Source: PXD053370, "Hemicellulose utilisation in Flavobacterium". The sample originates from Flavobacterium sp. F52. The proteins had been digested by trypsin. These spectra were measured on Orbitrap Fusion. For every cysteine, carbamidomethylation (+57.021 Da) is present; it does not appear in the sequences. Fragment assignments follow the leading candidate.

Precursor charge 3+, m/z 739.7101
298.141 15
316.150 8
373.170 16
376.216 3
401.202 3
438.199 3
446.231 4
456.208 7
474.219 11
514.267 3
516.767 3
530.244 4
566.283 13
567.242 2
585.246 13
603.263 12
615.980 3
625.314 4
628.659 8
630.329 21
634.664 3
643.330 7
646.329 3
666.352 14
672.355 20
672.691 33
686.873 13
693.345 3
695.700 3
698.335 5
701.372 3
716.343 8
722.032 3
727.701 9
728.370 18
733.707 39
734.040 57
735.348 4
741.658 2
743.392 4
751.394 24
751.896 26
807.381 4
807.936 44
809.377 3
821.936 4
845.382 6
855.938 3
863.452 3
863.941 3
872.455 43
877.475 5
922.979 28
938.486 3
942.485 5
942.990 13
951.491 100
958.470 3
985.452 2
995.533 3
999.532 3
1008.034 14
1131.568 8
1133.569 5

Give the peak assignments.
376.216	y4
807.381	y7
1131.568	y11
566.283	y11^2
630.329	y12^2
686.873	y13^2
751.394	y14^2
807.936	y15^2
872.455	y16^2
922.979	y17^2
951.491	y18^2
634.664	y18^3
1008.034	y19^2
672.355	y19^3
701.372	y20^3
316.150	b3
373.170	b4
474.219	b5
603.263	b6
716.343	b7
845.382	b8
958.470	b9
855.938	b16^2
863.452	y16-18^2
863.941	y16-17^2
942.485	y18-18^2
298.141	b3-18
456.208	b5-18
585.246	b6-18
698.335	b7-18
733.707	parent-18^3
734.040	parent-17^3
401.202	int LGTE
672.691	y19^3 13C
751.896	y14^2 13C

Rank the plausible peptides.
DSLGTELEIKPGAVNWMTAGK
Match confidence: near certain, 99%